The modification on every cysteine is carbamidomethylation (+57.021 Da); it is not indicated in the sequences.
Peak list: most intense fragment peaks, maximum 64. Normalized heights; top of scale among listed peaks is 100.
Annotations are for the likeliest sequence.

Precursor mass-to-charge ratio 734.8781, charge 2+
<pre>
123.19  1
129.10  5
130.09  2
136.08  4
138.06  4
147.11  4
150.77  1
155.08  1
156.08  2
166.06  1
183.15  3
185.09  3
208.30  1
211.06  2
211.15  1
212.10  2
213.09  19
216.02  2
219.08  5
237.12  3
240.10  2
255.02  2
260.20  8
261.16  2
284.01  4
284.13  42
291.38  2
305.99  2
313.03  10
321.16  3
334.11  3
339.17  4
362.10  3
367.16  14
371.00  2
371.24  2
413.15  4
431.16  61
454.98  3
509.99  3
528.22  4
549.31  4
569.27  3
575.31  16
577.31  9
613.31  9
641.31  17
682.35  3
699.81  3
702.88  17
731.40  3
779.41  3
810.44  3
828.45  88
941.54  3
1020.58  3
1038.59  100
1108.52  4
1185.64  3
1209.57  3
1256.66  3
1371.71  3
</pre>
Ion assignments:
m/z 147.11: y1 +K
m/z 260.20: y2 +L
m/z 575.31: y5 +GEE
m/z 731.40: y7 +GV
m/z 828.45: y8 +P
m/z 941.54: y9 +L
m/z 1038.59: y10 +P
m/z 1185.64: y11 +M(ox)
m/z 1256.66: y12 +A
m/z 213.09: b2 +PD
m/z 284.13: b3 +A
m/z 431.16: b4 +M(ox)
m/z 528.22: b5 +P
m/z 641.31: b6 +L
m/z 129.10: y1-H2O
m/z 130.09: y1-NH3
m/z 371.24: y3-H2O
m/z 810.44: y8-H2O
m/z 1020.58: y10-H2O
m/z 367.16: b4-CH4SO
m/z 413.15: b4-H2O
m/z 577.31: b6-CH4SO
m/z 185.09: a2
m/z 613.31: a6
m/z 702.88: prec-CH4SO²⁺
m/z 155.08: internal PG
m/z 183.15: internal PL-CO
m/z 211.15: internal PL
m/z 219.08: internal AM(ox)
m/z 334.11: internal DAM(ox)
m/z 569.27: internal PGVGEE
Potential peptides:
  PDAM(ox)PLPGVGEELK	0.99
PTMs: oxidation on M4; Molecular formula: C64H105N15O22S; Monoisotopic mass: 1467.7279 Da; Precursor mass error: +9.3 ppm; Cleavages seen: 9 of 13; Protein: S-adenosylhomocysteine hydrolase-like protein 1 (AHCYL1, O43865); Position in protein: 4-17; Neutral mass: 1467.742 Da; Stretches of unproven order: P1-D2, G8-V9, G10-E12

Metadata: The sample comes from Homo sapiens. Fragmentation by HCD.